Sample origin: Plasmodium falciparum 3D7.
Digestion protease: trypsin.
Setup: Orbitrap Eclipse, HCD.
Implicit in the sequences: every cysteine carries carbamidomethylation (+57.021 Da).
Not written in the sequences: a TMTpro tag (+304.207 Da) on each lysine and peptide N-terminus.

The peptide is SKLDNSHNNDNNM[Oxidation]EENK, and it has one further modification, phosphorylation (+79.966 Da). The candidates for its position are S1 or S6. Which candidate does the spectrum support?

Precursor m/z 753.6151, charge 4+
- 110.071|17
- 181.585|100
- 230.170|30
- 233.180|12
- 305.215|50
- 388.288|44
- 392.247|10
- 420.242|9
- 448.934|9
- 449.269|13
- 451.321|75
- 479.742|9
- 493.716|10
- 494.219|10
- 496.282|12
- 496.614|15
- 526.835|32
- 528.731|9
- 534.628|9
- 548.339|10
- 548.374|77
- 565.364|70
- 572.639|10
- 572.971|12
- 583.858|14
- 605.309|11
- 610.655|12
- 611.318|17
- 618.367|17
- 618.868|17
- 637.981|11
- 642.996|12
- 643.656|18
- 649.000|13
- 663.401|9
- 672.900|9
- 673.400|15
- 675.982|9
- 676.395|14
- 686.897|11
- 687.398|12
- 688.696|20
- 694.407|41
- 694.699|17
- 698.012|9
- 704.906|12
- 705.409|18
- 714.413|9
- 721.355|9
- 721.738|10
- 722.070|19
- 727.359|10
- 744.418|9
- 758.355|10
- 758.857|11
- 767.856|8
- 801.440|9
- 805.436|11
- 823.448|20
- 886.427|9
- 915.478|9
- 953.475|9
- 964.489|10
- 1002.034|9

The fragment evidence, b(1) at 392.247, b(4)²⁺ at 526.835 and b(5)²⁺ at 583.858, agrees with S6 but not with S1. S6 carries the modification: SKLDNS[Phospho]HNNDNNM[Oxidation]EENK.

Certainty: 0.99
Labelled peaks: y(1) = 451.321; y(2) = 565.364; whole tag = 305.215; y(3) = 694.407; b(4)²⁺ = 526.835; y(4) = 823.448; Imm-H = 110.071; b(6)-H3PO4²⁺ 13C = 618.868; b(6)-H3PO4²⁺ = 618.367; y(3)-H2O = 676.395; b(5)²⁺ = 583.858; b(7)-H3PO4²⁺ 13C = 687.398; y(4)-H2O = 805.436; b(7)-H3PO4²⁺ = 686.897; b(1) = 392.247; y(2)-NH3 = 548.339; b(11)-H3PO4²⁺ = 915.478